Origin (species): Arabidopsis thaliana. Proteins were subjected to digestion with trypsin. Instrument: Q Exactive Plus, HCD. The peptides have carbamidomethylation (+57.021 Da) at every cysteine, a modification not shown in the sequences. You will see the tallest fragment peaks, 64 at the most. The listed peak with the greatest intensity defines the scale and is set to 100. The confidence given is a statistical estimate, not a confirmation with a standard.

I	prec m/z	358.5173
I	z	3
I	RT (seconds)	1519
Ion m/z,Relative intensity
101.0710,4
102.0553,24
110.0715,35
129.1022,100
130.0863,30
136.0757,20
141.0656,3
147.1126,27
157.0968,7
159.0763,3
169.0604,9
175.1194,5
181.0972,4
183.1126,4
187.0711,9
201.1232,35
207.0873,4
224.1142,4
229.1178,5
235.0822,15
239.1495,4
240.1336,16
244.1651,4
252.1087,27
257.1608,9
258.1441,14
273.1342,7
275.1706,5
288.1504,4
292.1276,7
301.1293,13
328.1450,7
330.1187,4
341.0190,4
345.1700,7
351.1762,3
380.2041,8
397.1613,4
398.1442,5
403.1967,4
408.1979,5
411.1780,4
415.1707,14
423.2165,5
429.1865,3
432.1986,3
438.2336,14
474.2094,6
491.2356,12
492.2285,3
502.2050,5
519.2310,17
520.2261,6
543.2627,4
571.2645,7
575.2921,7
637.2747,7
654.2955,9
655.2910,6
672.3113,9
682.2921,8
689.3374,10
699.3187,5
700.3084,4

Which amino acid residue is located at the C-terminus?
The residue is lysine (K).

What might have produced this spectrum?
- VEGVNHYQK	99%

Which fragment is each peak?
* 101.0710 = Imm-Q
* 102.0553 = Imm-E
* 110.0715 = Imm-H
* 129.1022 = y1-H2O
* 130.0863 = y1-NH3
* 136.0757 = Imm-Y
* 147.1126 = y1
* 201.1232 = a2
* 229.1178 = b2
* 257.1608 = y2-H2O
* 258.1441 = a3
* 275.1706 = y2
* 288.1504 = y4^2+
* 345.1700 = y5^2+
* 351.1762 = int VNH
* 408.1979 = int GVNH
* 415.1707 = int NHY
* 423.2165 = y7^2+
* 429.1865 = int HYQ
* 438.2336 = y3
* 575.2921 = y4
* 672.3113 = y5-NH3
* 689.3374 = y5